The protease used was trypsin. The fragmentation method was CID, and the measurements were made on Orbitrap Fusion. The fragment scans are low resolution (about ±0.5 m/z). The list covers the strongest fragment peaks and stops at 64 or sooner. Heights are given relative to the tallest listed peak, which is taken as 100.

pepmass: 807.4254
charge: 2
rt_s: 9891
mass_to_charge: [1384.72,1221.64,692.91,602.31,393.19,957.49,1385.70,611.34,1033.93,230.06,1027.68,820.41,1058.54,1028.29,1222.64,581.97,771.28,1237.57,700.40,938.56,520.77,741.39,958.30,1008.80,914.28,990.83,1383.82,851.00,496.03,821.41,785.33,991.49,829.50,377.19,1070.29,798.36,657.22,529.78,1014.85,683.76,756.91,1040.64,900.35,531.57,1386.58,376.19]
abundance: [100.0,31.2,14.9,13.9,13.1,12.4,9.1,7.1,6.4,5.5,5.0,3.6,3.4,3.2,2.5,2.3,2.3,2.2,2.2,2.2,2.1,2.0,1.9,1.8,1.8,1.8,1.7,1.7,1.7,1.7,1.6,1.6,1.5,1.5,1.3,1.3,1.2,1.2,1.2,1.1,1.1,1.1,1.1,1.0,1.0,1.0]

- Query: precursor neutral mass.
  1612.836 Da, found by subtracting 1.00728 from the m/z and multiplying the difference by 2.

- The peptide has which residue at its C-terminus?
  Asparagine, N.

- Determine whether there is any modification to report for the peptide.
  Yes, it is modified: a TMT 6/10/11-plex tag on the N-terminus.

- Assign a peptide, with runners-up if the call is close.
  [+229.1629]-FPLIEQTYYPN (confidence 99%)

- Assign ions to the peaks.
  * 230.06 = y2
* 393.19 = y3
* 1237.57 = y10
* 700.40 = b4
* 829.50 = b5
* 957.49 = b6
* 1058.54 = b7
* 1221.64 = b8
* 1384.72 = b9
* 958.30 = b6 isotope
* 1222.64 = b8 isotope
* 1385.70 = b9 isotope

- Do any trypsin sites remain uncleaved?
  None.

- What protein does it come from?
  Synapsin-2 (SYN2, Q92777), residues 244 to 254.